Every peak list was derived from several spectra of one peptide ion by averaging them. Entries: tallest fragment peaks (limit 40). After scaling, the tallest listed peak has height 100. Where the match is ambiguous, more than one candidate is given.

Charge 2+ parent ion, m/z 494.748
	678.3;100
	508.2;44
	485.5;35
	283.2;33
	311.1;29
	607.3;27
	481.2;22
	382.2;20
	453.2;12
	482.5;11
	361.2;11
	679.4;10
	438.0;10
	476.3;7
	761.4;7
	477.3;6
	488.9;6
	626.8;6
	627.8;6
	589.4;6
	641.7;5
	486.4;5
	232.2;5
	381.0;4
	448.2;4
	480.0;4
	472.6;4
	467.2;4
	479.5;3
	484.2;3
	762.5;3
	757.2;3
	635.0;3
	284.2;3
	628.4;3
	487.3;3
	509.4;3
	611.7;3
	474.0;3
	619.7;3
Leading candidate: FYAVFEGR
P(correct): 99%
Other possibilities: n/a
Bonds covered: 5 of 7 | Taxon: Schizosaccharomyces pombe | Order not fixed by the main ion series: F1-Y2, G7-R8
Peak annotations:
m/z 232.2: y2
m/z 283.2: a2
m/z 311.1: b2
m/z 361.2: y3
m/z 382.2: b3
m/z 453.2: a4
m/z 481.2: b4
m/z 485.5: prec-H2O(2+)
m/z 508.2: y4
m/z 509.4: y4 13C
m/z 607.3: y5
m/z 628.4: b5
m/z 678.3: y6
m/z 679.4: y6 13C

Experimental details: This sample is of Schizosaccharomyces pombe origin. Ions fragmented via CID. Fragments were measured at unit resolution, so match them within 0.5 m/z.